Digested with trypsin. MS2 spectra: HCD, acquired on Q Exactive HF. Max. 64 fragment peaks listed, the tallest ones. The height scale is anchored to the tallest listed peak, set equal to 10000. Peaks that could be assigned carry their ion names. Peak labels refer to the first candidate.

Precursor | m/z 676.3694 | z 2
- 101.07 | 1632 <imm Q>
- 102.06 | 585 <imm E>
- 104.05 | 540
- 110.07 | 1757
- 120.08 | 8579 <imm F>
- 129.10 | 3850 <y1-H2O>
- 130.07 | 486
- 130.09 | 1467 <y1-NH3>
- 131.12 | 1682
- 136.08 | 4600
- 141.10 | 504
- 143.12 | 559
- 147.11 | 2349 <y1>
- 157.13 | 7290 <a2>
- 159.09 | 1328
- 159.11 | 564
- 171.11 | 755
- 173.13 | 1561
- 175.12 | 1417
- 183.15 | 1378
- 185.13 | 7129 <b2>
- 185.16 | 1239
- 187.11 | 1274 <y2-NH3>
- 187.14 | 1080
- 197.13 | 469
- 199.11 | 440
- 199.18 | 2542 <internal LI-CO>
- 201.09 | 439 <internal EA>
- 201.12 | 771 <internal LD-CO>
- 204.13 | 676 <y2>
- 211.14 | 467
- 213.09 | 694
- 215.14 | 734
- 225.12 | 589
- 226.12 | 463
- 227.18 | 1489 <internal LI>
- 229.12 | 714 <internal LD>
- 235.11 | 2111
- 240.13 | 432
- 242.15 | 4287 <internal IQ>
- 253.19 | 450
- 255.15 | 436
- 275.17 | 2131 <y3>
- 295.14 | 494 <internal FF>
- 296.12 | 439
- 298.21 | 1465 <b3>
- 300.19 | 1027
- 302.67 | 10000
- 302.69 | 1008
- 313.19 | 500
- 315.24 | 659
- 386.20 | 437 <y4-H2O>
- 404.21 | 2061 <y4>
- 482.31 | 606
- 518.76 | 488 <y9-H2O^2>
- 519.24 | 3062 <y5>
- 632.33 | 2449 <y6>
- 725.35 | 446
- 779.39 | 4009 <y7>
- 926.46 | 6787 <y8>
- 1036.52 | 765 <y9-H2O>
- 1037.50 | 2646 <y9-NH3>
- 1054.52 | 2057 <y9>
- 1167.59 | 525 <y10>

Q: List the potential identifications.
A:
* ALIQFFLDEAGK [99%]